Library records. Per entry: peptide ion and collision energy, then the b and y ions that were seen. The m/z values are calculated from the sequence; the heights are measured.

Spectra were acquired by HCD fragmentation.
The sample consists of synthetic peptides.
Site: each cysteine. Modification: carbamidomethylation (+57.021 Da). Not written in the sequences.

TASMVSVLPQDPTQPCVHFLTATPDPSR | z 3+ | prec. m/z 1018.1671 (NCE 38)
(173.092 11) <b2>
(175.119 14) <y1>
(260.124 18) <b3>
(262.151 2) <y2>
(359.204 100) <y3>
(391.165 4) <b4>
(490.233 3) <b5>
(571.283 12) <y5>
(577.265 2) <b6>
(621.317 2) <y11(2+)>
(672.331 6) <y6>
(743.368 6) <y7>
(799.393 5) <y14(2+)>
(844.416 8) <y8>
(957.500 8) <y9>
(962.473 5) <y17(2+)>
(1104.568 9) <y10>
(1132.542 2) <y20(2+)>
(1241.627 10) <y11>
(1340.696 3) <y12>
(1500.726 2) <y13>
(1597.779 20) <y14>
(1923.938 3) <y17>

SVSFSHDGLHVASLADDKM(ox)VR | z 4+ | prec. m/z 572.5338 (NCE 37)
(175.119 27) <y1>
(187.108 100) <b2>
(274.140 17) <b3>
(274.187 15) <y2>
(275.163 14) <y4(2+)>
(332.676 44) <y5(2+)>
(390.189 11) <y6(2+)>
(413.204 5) <b12(3+)>
(421.223 28) <y3>
(425.708 19) <y7(2+)>
(453.235 9) <y12(3+)>
(482.250 19) <y8(2+)>
(525.766 15) <y9(2+)>
(534.249 16) <b10(2+)>
(548.279 3) <y15(3+)>
(549.318 31) <y4>
(583.783 6) <b11(2+)>
(593.965 11) <y16(3+)>
(610.819 11) <y11(2+)>
(619.302 12) <b12(2+)>
(622.971 13) <b18(3+)>
(622.976 13) <y17(3+)>
(662.818 4) <b13(2+)>
(664.345 25) <y5>
(679.348 9) <y12(2+)>
(701.009 9) <y19(3+)>
(719.360 5) <b14(2+)>
(760.326 2) <b7>
(764.401 8) <y14(2+)>
(779.372 31) <y6>
(821.914 12) <y15(2+)>
(850.409 45) <y7>
(890.444 6) <y16(2+)>
(930.432 10) <b9>
(933.953 9) <b18(2+)>
(933.960 9) <y17(2+)>
(963.493 15) <y8>
(1050.525 25) <y9>
(1067.490 2) <b10>
(1121.562 33) <y10>
(1220.630 7) <y11>
(1357.689 2) <y12>

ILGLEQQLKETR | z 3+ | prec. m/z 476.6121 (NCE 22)
(175.119 1) <y1>
(227.175 10) <b2>
(276.167 2) <y2>
(284.197 1) <b3>
(397.281 1) <b4>
(405.209 1) <y3>
(451.756 1) <y7(2+)>
(516.278 5) <y8(2+)>
(533.304 1) <y4>
(572.820 3) <y9(2+)>
(601.330 100) <y10(2+)>
(646.388 1) <y5>
(657.872 24) <y11(2+)>
(774.447 1) <y6>
(902.505 1) <y7>
(1031.548 1) <y8>

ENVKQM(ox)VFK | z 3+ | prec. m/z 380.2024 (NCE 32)
(147.113 100) <y1>
(197.128 10) <y3(2+)>
(244.093 4) <b2>
(294.181 46) <y2>
(393.250 22) <y3>
(398.723 21) <y6(2+)>
(448.257 4) <y7(2+)>
(540.285 8) <y4>
(668.344 15) <y5>
(796.439 7) <y6>

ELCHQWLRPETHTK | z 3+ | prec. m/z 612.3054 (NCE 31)
(147.113 40) <y1>
(243.134 16) <b2>
(248.160 64) <y2>
(356.685 2) <y6(2+)>
(385.219 6) <y3>
(403.165 9) <b3>
(434.735 11) <y7(2+)>
(486.267 12) <y4>
(491.277 12) <y8(2+)>
(540.224 9) <b4>
(562.277 5) <b8(2+)>
(584.317 34) <y9(2+)>
(610.803 2) <b9(2+)>
(615.310 1) <y5>
(648.346 54) <y10(2+)>
(668.282 7) <b5>
(675.325 8) <b10(2+)>
(712.362 26) <y6>
(716.876 100) <y11(2+)>
(725.848 10) <b11(2+)>
(794.378 16) <b12(2+)>
(796.891 80) <y12(2+)>
(844.902 18) <b13(2+)>
(853.433 6) <y13(2+)>
(868.464 2) <y7>
(967.445 4) <b7>
(981.548 3) <y8>
(1123.547 2) <b8>
(1167.627 9) <y9>
(1295.686 5) <y10>
(1349.642 2) <b10>
(1450.690 1) <b11>

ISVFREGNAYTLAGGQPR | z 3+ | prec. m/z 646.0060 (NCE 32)
(175.119 4) <y1>
(201.123 10) <b2>
(272.172 8) <y2>
(293.159 1) <y6(2+)>
(300.192 1) <b3>
(349.701 2) <y7(2+)>
(400.225 2) <y8(2+)>
(400.230 2) <y3>
(452.238 3) <b8(2+)>
(457.252 13) <y4>
(487.756 6) <b9(2+)>
(514.273 91) <y5>
(569.288 1) <b10(2+)>
(585.310 100) <y6>
(603.361 3) <b5>
(619.812 8) <b11(2+)>
(676.354 2) <b12(2+)>
(698.394 37) <y7>
(711.872 1) <b13(2+)>
(732.404 1) <b6>
(745.379 2) <y14(2+)>
(789.425 1) <b7>
(799.442 38) <y8>
(818.913 7) <y15(2+)>
(868.447 11) <y16(2+)>
(903.468 15) <b8>
(911.963 15) <y17(2+)>
(962.505 5) <y9>
(974.505 27) <b9>
(1137.569 12) <b10>
(1238.616 12) <b11>
(1351.700 1) <b12>

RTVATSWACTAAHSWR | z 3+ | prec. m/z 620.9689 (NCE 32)
(175.119 41) <y1>
(293.148 24) <y4(2+)>
(328.667 16) <y5(2+)>
(357.224 7) <b3>
(361.198 11) <y2>
(364.185 16) <y6(2+)>
(401.714 16) <b7(2+)>
(414.709 15) <y7(2+)>
(428.262 12) <b4>
(437.233 26) <b8(2+)>
(448.230 50) <y3>
(494.725 33) <y8(2+)>
(529.309 19) <b5>
(530.243 17) <y9(2+)>
(567.772 6) <b10(2+)>
(585.289 78) <y4>
(616.341 100) <b6>
(623.283 5) <y10(2+)>
(656.326 85) <y5>
(707.338 5) <b13(2+)>
(727.363 77) <y6>
(750.854 5) <b14(2+)>
(802.421 61) <b7>
(828.411 80) <y7>
(843.894 3) <b15(2+)>
(873.458 69) <b8>
(988.442 78) <y8>
(1033.488 13) <b9>
(1059.479 37) <y9>
(1134.536 6) <b10>
(1205.573 5) <b11>
(1245.558 6) <y10>
(1276.610 9) <b12>

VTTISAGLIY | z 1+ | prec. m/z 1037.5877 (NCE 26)
(182.081 1) <y1>
(201.123 3) <b2>
(295.165 12) <y2>
(302.171 11) <b3>
(408.249 2) <y3>
(415.255 15) <b4>
(465.271 2) <y4>
(502.287 12) <b5>
(536.308 8) <y5>
(573.324 17) <b6>
(623.340 24) <y6>
(630.346 68) <b7>
(736.424 5) <y7>
(743.430 100) <b8>
(837.472 2) <y8>
(856.514 38) <b9>

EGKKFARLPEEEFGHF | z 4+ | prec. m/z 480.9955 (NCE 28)
(166.086 22) <y1>
(187.071 1) <b2>
(254.121 25) <y4(2+)>
(295.668 1) <b5(2+)>
(303.145 40) <y2>
(310.855 1) <b8(3+)>
(315.166 2) <b3>
(318.642 2) <y5(2+)>
(343.206 1) <b9(3+)>
(360.167 76) <y3>
(383.164 1) <y6(2+)>
(386.221 7) <b10(3+)>
(409.238 2) <b7(2+)>
(429.235 10) <b11(3+)>
(465.780 6) <b8(2+)>
(472.249 77) <b12(3+)>
(496.211 1) <y8(2+)>
(507.235 100) <y4>
(514.306 8) <b9(2+)>
(578.827 48) <b10(2+)>
(585.965 2) <b15(3+)>
(597.977 5) <y15(3+)>
(630.804 2) <y10(2+)>
(636.278 34) <y5>
(643.349 50) <b11(2+)>
(666.323 5) <y11(2+)>
(707.870 16) <b12(2+)>
(739.857 3) <y12(2+)>
(765.320 12) <y6>
(809.915 3) <b14(2+)>
(894.363 2) <y7>
(930.552 1) <b8>

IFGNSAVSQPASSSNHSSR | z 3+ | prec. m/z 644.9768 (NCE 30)
(175.119 5) <y1>
(261.160 33) <b2>
(318.181 11) <b3>
(349.183 8) <y3>
(387.678 2) <y7(2+)>
(431.194 7) <y8(2+)>
(432.224 4) <b4>
(466.713 4) <y9(2+)>
(486.242 7) <y4>
(515.239 84) <y10(2+)>
(519.256 4) <b5>
(579.268 5) <y11(2+)>
(590.293 5) <b6>
(600.285 6) <y5>
(622.784 32) <y12(2+)>
(672.319 28) <y13(2+)>
(687.317 7) <y6>
(689.362 3) <b7>
(707.837 18) <y14(2+)>
(751.353 19) <y15(2+)>
(774.349 15) <y7>
(808.375 7) <y16(2+)>
(836.885 41) <y17(2+)>
(861.381 26) <y8>
(904.452 3) <b9>
(910.420 10) <y18(2+)>
(932.418 11) <y9>
(1029.471 100) <y10>
(1157.529 7) <y11>
(1244.561 20) <y12>
(1343.630 3) <y13>

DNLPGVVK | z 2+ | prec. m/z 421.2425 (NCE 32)
(147.113 29) <y1>
(230.077 100) <b2>
(246.181 24) <y2>
(250.166 7) <y5(2+)>
(343.161 4) <b3>
(402.271 22) <y4>
(499.324 96) <y5>
(612.408 20) <y6>

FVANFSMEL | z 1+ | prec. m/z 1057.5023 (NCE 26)
(247.144 35) <b2>
(432.224 61) <b4>
(579.293 100) <b5>
(666.325 63) <b6>
(926.408 68) <b8>

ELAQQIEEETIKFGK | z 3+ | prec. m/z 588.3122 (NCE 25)
(204.134 4) <y2>
(243.134 18) <b2>
(314.171 1) <b3>
(347.218 2) <y6(2+)>
(351.203 5) <y3>
(411.740 5) <y7(2+)>
(442.230 1) <b4>
(476.261 9) <y8(2+)>
(479.298 5) <y4>
(540.782 40) <y9(2+)>
(570.288 3) <b5>
(592.382 3) <y5>
(597.324 69) <y10(2+)>
(661.354 93) <y11(2+)>
(693.429 5) <y6>
(725.383 39) <y12(2+)>
(760.901 100) <y13(2+)>
(817.443 5) <y14(2+)>
(822.472 5) <y7>
(951.515 7) <y8>
(1080.557 9) <y9>
(1193.641 2) <y10>

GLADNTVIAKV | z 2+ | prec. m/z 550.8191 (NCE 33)
(118.086 4) <y1>
(171.113 100) <b2>
(242.150 16) <b3>
(246.181 53) <y2>
(317.218 51) <y3>
(357.177 5) <b4>
(430.302 50) <y4>
(465.766 1) <y9(2+)>
(471.220 2) <b5>
(529.371 22) <y5>
(572.267 6) <b6>
(630.419 14) <y6>
(671.336 3) <b7>
(744.461 22) <y7>
(784.420 2) <b8>
(859.488 41) <y8>
(930.525 73) <y9>